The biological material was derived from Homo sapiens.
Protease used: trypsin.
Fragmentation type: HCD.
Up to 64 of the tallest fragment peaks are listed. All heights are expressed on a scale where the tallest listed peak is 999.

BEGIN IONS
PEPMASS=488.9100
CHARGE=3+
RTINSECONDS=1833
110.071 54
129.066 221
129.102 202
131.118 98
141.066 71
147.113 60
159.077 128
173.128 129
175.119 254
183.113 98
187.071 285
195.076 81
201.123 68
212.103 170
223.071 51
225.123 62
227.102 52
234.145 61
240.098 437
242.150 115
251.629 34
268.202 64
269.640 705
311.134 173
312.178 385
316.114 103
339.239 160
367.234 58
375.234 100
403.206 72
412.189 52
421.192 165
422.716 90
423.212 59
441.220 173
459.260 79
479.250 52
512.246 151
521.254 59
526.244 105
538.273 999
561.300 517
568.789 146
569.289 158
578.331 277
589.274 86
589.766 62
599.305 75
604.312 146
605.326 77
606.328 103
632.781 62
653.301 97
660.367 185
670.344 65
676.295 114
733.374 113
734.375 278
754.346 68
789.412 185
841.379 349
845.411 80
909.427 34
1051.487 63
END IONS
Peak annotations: y(1)+ (175.119), y(2)+ (312.178), y(3)+ (441.220), y(4)+ (538.273), y(4)++ (269.640), y(5)+ (653.301), y(6)+ (754.346), y(7)+ (841.379), y(7)++ (421.192), y(9)++ (521.254), b(2)+ (240.098), b(3)+ (311.134), y(3)-H2O+ (423.212), y(7)-H2O++ (412.189), y(9)-H2O++ (512.246), y(10)-H2O++ (568.789), y(11)-H2O++ (604.312), b(2)-NH3+ (223.071), b(6)-H2O+ (606.328), b(9)-H2O+ (909.427), a(2)+ (212.103), int TV-CO (173.128), int TV-H2O (183.113), int TV (201.123), int PE (227.102), imm(H) (110.071), y(10)-H2O++ isotope (569.289)
Candidate: (-17.03)-QQALTVSTDPEHR
Estimated probability: 90%
Modifications: cyclisation to pyroglutamate on the N-terminus; Calculated mass: 1463.7005 Da; Precursor error: +5.2 ppm; Share of listed intensity explained: 54%; Backbone bonds with an ion: 10 of 12; Protein: Coatomer subunit beta' (COPB2, P35606); Protein positions: 632-644; Organism: Homo sapiens; Measured neutral mass: 1463.708 Da; Order not shown by the fragments: Q1-Q2, T5-V6